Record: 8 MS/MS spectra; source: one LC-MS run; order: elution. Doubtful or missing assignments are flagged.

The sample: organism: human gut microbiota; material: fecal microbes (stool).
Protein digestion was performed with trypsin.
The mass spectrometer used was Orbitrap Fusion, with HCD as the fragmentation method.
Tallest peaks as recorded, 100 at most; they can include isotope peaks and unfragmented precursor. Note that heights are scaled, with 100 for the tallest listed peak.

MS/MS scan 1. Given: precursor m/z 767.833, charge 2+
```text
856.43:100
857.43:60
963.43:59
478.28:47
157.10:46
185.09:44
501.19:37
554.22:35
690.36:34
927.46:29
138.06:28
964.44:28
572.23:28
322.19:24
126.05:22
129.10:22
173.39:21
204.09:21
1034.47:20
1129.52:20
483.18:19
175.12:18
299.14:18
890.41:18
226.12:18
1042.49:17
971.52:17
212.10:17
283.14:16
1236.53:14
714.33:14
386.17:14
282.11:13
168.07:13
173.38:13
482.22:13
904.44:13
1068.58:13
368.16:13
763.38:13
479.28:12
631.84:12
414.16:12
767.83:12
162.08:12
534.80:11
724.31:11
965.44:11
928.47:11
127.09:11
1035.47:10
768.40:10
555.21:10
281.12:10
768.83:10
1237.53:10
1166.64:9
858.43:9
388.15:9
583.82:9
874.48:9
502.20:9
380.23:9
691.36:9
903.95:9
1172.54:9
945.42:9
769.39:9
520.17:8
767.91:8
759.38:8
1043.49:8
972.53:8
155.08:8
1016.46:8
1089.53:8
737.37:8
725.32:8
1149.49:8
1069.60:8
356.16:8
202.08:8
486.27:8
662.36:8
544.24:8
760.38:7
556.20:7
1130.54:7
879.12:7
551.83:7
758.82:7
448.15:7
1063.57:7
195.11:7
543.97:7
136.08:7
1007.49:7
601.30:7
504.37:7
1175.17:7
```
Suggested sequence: SPNSDAP[+15.9949]C[+57.0215]PDGVFR
Estimated probability: 0.70
Peak annotations: y1 at 175.12, y2 at 322.19, y4 at 478.28, y6 at 690.36, y8 at 963.43, y8²⁺ at 482.22, y9 at 1034.47, y10 at 1149.49, y11 at 1236.53, y13²⁺ at 724.31, b2 at 185.09, b3 at 299.14, b4 at 386.17, b5 at 501.19, b6 at 572.23, y8-H2O at 945.42, y9-H2O at 1016.46, b3-H2O at 281.12, b3-NH3 at 282.11, b4-H2O at 368.16, b5-H2O at 483.18, b6-H2O at 554.22, b6-NH3 at 555.21, a2 at 157.10, a6 at 544.24, p-H2O²⁺ at 758.82, p²⁺ at 767.83, NSDA internal at 388.15, PNSD internal at 414.16, y4 iso1 at 479.28, b5 iso1 at 502.20, y6 iso1 at 691.36, y8 iso1 at 964.44, y8 iso2 at 965.44, y9 iso1 at 1035.47, y11 iso1 at 1237.53

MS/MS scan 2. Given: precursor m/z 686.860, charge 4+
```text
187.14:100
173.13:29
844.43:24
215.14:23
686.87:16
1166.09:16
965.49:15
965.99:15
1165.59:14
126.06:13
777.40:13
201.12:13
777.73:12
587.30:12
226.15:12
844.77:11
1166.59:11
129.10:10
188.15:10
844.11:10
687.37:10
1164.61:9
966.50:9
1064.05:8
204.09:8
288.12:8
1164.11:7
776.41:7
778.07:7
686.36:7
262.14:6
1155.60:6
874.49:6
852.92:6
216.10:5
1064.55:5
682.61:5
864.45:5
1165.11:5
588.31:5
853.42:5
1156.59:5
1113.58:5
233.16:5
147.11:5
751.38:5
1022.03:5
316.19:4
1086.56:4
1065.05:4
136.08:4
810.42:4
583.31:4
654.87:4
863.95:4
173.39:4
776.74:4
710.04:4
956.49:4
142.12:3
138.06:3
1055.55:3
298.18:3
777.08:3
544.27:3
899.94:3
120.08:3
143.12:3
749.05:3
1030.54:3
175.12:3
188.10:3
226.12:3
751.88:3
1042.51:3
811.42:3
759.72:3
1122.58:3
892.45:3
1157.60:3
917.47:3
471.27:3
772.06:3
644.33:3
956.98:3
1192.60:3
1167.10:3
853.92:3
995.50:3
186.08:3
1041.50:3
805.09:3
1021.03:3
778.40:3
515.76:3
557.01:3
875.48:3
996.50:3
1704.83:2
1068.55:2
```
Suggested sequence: TITVSAELPKPSISS[+203.0794]NNSKPVEDK
Estimated probability: 0.10
Competing matches: TITVSAELPKPSISSN[+203.0794]NSKPVEDK, probability 0.10; TITVSAELPKPSIS[+203.0794]SNNSKPVEDK, probability 0.10; TITVSAELPKPS[+203.0794]ISSNNSKPVEDK, probability 0.05
Peak annotations (first sequence): y1 at 147.11, y2 at 262.14, y5 at 587.30, y9²⁺ at 515.76, y14 at 1704.83, y14²⁺ at 852.92, y16²⁺ at 965.49, y17²⁺ at 1022.03, y18²⁺ at 1086.56, y20²⁺ at 1165.59, y20³⁺ at 777.40, y21³⁺ at 810.42, y22³⁺ at 844.11, b2 at 215.14, b3 at 316.19, y1-H2O at 129.10, y16-H2O²⁺ at 956.49, b3-H2O at 298.18, a2 at 187.14, p-NH3⁴⁺ at 682.61, TV-CO internal at 173.13, TV internal at 201.12, PK internal at 226.15, SAE internal at 288.12, a2 iso1 at 188.15, y5 iso1 at 588.31, y20³⁺ iso1 at 777.73, y20³⁺ iso2 at 778.07, y20³⁺ iso3 at 778.40, y22³⁺ iso1 at 844.43, y22³⁺ iso2 at 844.77, y14²⁺ iso1 at 853.42, y14²⁺ iso2 at 853.92, y16²⁺ iso1 at 965.99, y16²⁺ iso2 at 966.50, y20²⁺ iso1 at 1166.09, y20²⁺ iso2 at 1166.59, y20²⁺ iso3 at 1167.10

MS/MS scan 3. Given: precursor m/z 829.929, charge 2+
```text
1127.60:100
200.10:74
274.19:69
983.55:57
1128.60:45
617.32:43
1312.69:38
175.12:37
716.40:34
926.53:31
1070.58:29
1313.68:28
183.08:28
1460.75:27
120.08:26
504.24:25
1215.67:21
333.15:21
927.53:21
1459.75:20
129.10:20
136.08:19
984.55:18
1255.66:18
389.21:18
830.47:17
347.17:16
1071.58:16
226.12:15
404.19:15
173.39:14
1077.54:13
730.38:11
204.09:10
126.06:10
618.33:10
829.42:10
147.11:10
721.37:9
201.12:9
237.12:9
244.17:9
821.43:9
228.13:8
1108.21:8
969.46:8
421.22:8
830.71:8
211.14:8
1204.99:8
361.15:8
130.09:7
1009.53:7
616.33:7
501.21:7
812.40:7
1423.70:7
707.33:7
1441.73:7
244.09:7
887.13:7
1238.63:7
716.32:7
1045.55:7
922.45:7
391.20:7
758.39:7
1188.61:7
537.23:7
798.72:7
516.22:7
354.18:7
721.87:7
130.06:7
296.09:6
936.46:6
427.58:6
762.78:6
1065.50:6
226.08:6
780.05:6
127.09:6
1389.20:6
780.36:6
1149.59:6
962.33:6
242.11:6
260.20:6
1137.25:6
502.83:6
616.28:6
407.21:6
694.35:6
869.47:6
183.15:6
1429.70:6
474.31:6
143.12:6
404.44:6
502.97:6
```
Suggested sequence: AQFGQGSGPIVLDDVR
Estimated probability: 0.99
Peak annotations: y1 at 175.12, y2 at 274.19, y3 at 389.21, y4 at 504.24, y5 at 617.32, y6 at 716.40, y8 at 926.53, y9 at 983.55, y10 at 1070.58, y11 at 1127.60, y12 at 1255.66, y13 at 1312.69, y14 at 1459.75, y14²⁺ at 730.38, b2 at 200.10, b3 at 347.17, b4 at 404.19, y12-NH3 at 1238.63, y14-H2O at 1441.73, y14-H2O²⁺ at 721.37, b2-NH3 at 183.08, PI-CO internal at 183.15, PI internal at 211.14, SGP internal at 242.11, QFG internal at 333.15, imm. F at 120.08, y5 iso1 at 618.33, y8 iso1 at 927.53, y9 iso1 at 984.55, y10 iso1 at 1071.58, y11 iso1 at 1128.60, y13 iso1 at 1313.68, y14 iso1 at 1460.75

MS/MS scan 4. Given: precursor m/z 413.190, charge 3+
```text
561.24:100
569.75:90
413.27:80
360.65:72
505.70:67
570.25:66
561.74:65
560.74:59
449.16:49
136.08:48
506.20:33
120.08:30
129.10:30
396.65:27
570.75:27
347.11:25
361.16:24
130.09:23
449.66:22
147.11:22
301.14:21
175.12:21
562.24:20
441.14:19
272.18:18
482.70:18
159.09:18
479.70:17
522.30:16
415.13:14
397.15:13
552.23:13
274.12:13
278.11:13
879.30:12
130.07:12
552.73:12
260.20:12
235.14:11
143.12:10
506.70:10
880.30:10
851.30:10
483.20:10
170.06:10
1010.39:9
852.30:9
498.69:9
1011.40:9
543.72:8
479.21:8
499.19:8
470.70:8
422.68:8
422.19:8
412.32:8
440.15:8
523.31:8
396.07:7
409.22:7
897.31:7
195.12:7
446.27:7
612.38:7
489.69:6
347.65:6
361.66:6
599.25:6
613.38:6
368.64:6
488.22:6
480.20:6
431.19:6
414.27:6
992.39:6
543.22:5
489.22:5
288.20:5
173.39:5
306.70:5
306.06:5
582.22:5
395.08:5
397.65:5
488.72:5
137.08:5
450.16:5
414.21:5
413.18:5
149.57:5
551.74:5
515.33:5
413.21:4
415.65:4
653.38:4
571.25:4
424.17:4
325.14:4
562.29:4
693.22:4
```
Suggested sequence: VYNYVDWIK and a calcium ion in place of two protons (+37.947 Da), position not fixed by the fragments
Estimated probability: 0.90
Peak annotations: y1 at 147.11, y2 at 260.20, y3 at 446.27, y4 at 599.25, y6²⁺ at 431.19, y7²⁺ at 488.22, y8²⁺ at 569.75, y1-H2O at 129.10, y1-NH3 at 130.09, y4-NH3 at 582.22, y6-H2O²⁺ at 422.19, y6-NH3²⁺ at 422.68, y7-H2O²⁺ at 479.21, y7-NH3²⁺ at 479.70, y8-H2O²⁺ at 560.74, y8-NH3²⁺ at 561.24, a2 at 235.14, imm. Y at 136.08, imm. W at 159.09, imm. Y iso1 at 137.08, y7-NH3²⁺ iso1 at 480.20, y7²⁺ iso1 at 488.72, y7²⁺ iso2 at 489.22, y8-NH3²⁺ iso1 at 561.74, y8-NH3²⁺ iso2 at 562.24, y8²⁺ iso1 at 570.25, y8²⁺ iso2 at 570.75, y8²⁺ iso3 at 571.25

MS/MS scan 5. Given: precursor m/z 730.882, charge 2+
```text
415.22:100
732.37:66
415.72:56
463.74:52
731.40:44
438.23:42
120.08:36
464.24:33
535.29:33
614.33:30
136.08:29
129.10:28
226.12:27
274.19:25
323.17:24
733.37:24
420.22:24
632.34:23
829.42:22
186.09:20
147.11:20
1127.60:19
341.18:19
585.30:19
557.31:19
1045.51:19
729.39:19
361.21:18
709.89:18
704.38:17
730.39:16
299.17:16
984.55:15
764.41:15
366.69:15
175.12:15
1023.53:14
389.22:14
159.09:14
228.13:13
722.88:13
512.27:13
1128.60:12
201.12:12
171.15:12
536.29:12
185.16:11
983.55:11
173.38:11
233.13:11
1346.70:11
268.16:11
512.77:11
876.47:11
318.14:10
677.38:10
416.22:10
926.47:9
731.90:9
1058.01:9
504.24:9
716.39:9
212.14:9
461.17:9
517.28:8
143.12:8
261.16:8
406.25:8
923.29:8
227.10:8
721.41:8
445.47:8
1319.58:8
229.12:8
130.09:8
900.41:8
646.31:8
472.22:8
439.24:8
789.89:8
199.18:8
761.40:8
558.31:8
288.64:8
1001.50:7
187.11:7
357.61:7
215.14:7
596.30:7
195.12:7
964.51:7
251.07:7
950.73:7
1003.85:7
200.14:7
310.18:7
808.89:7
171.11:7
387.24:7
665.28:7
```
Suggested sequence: PYGPGIFPPPPPQP
Estimated probability: 0.99
Peak annotations: y3 at 341.18, y4 at 438.23, y5 at 535.29, y6 at 632.34, y8 at 876.47, b3 at 318.14, b5 at 472.22, b6 at 585.30, b8 at 829.42, b9 at 926.47, b10 at 1023.53, y2-H2O at 226.12, y2-NH3 at 227.10, y3-H2O at 323.17, y4-H2O at 420.22, a2 at 233.13, a6 at 557.31, PGI internal at 268.16, PPPP internal at 389.22, FPPP internal at 439.24, PPPPQ internal at 517.28, PPPPPQ internal at 614.33, imm. F at 120.08, imm. Y at 136.08, y5 iso1 at 536.29, a6 iso1 at 558.31

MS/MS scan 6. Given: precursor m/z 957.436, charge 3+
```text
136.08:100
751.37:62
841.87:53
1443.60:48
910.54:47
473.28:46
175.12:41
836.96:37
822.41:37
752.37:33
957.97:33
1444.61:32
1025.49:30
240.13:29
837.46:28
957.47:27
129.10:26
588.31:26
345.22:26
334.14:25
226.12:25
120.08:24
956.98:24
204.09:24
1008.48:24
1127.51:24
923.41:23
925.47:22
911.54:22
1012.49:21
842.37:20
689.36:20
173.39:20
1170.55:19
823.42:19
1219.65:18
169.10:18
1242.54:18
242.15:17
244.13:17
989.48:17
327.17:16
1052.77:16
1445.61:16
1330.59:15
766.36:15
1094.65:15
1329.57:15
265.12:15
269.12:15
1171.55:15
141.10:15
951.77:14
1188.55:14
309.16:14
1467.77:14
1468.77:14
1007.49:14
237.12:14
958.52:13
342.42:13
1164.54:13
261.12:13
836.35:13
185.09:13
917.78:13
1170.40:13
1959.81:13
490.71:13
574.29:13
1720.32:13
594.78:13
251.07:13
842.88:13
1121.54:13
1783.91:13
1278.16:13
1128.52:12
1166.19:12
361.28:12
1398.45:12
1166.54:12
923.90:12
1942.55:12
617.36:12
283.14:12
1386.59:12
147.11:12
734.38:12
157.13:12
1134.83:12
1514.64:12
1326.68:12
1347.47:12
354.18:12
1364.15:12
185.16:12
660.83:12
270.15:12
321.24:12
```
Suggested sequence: YTYGPGATTIYPAAGGSDDW[+3.9949]AYDQGIR
Estimated probability: 0.90
Peak annotations: y1 at 175.12, y3 at 345.22, y4 at 473.28, y5 at 588.31, y6 at 751.37, y7 at 822.41, y8 at 1012.49, y9 at 1127.51, y10 at 1242.54, y11 at 1329.57, y12 at 1386.59, y13 at 1443.60, y14 at 1514.64, y16²⁺ at 841.87, y17²⁺ at 923.41, b2 at 265.12, b10 at 1025.49, b11 at 1188.55, b10-H2O at 1007.49, b11-H2O at 1170.55, a2 at 237.12, PGA internal at 226.12, PAA internal at 240.13, GPGA internal at 283.14, PGAT internal at 327.17, PAAGG internal at 354.18, imm. Y at 136.08, y6 iso1 at 752.37, y7 iso1 at 823.42, y16²⁺ iso1 at 842.37, y16²⁺ iso2 at 842.88, y17²⁺ iso1 at 923.90, y9 iso1 at 1128.52, b11-H2O iso1 at 1171.55, y13 iso1 at 1444.61, y13 iso2 at 1445.61

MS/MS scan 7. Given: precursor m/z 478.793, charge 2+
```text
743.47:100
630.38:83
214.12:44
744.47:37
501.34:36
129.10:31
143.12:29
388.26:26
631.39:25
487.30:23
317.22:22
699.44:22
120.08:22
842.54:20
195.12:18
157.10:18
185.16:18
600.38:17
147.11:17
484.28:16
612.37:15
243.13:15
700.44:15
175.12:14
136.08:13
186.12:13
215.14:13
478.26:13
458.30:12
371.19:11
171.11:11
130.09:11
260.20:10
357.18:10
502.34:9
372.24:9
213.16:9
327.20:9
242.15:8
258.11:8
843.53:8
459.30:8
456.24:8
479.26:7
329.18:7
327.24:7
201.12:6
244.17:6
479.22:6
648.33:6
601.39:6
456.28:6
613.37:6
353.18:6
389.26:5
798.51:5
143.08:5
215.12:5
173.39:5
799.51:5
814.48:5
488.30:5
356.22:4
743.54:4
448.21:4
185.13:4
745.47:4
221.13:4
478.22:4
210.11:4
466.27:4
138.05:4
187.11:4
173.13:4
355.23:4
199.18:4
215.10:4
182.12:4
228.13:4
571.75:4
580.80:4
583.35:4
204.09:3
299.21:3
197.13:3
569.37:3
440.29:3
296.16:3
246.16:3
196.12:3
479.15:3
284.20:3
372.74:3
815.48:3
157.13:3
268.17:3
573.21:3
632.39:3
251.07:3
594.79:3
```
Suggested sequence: [+43.0058]-AVLELAGLK
Estimated probability: 0.85
Peak annotations: y1 at 147.11, y2 at 260.20, y3 at 317.22, y4 at 388.26, y5 at 501.34, y6 at 630.38, y7 at 743.47, y7²⁺ at 372.24, y8 at 842.54, b2 at 214.12, b3 at 327.20, b4 at 456.24, y1-H2O at 129.10, y1-NH3 at 130.09, y6-H2O at 612.37, a2 at 186.12, a3 at 299.21, GL-CO internal at 143.12, LA-CO internal at 157.13, GL internal at 171.11, LA internal at 185.13, VL-CO internal at 185.16, VL internal at 213.16, LE-CO internal at 215.14, LAG internal at 242.15, LE internal at 243.13, LAGL internal at 355.23, LEL internal at 356.22, ELAG internal at 371.19, b2 iso1 at 215.12, y7²⁺ iso1 at 372.74, y4 iso1 at 389.26, y5 iso1 at 502.34, y6-H2O iso1 at 613.37, y6 iso1 at 631.39, y6 iso2 at 632.39, y7 iso1 at 744.47, y7 iso2 at 745.47, y8 iso1 at 843.53

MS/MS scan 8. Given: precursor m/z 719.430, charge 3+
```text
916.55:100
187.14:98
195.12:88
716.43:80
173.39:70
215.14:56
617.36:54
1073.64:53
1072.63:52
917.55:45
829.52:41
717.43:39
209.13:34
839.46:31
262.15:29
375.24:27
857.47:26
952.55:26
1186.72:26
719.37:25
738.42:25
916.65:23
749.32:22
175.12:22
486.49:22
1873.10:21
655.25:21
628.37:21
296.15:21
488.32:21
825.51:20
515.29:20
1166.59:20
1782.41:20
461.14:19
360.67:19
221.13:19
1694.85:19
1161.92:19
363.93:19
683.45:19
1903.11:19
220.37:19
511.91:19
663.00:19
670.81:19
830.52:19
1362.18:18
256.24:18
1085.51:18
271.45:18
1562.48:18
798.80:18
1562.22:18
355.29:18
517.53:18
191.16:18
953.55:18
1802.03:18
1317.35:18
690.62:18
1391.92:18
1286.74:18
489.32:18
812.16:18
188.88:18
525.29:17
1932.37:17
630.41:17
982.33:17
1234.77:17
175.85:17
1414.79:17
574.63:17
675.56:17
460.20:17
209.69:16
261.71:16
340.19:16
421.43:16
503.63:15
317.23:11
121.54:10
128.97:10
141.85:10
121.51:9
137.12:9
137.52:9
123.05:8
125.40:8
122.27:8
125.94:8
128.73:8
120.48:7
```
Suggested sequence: TITAQLQTLLGVSLVEILSR selected as M+1
Estimated probability: 0.99
Peak annotations: y1 at 175.12, y2 at 262.15, y3 at 375.24, y4 at 488.32, y5 at 617.36, y6 at 716.43, y7 at 829.52, y8 at 916.55, y10 at 1072.63, b2 at 215.14, b5 at 515.29, b6 at 628.37, b8 at 857.47, b7-H2O at 738.42, b8-H2O at 839.46, b9-H2O at 952.55, a2 at 187.14, y6 iso1 at 717.43, y7 iso1 at 830.52, y8 iso1 at 917.55, b9-H2O iso1 at 953.55, y10 iso1 at 1073.64